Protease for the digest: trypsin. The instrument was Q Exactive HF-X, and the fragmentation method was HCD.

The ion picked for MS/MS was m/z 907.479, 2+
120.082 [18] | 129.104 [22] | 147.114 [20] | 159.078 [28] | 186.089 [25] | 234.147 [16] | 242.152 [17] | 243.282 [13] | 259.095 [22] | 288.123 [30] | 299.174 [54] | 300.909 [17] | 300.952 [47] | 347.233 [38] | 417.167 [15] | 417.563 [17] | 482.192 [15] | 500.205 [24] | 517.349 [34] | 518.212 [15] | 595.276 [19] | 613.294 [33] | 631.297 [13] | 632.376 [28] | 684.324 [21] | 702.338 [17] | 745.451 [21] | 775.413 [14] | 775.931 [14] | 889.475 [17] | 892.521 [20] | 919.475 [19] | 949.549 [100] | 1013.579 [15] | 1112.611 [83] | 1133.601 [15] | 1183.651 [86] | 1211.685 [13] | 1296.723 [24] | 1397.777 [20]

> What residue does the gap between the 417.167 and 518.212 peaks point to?
Measured gap 101.045 versus residue mass 101.048: a match to threonine (T).

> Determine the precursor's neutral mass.
The neutral mass is 1812.943 Da, from (m/z − 1.00728) × 2.

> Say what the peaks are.
147.114 (y1 +K), 234.147 (y2 +S), 347.233 (y3 +L), 517.349 (y5 +GI), 632.376 (y6 +D), 745.451 (y7 +I), 892.521 (y8 +F), 949.549 (y9 +G), 1112.611 (y10 +Y), 1183.651 (y11 +A), 1296.723 (y12 +L), 1397.777 (y13 +T), 159.078 (b2 +SA), 288.123 (b3 +E), 417.167 (b4 +E), 518.212 (b5 +T), 631.297 (b6 +L), 702.338 (b7 +A), 129.104 (y1-H2O), 500.205 (b5-H2O), 613.294 (b6-H2O), 684.324 (b7-H2O), 259.095 (internal EE), 120.082 (F immonium)

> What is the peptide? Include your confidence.
SAEETLAYGFIDGILSK, 99%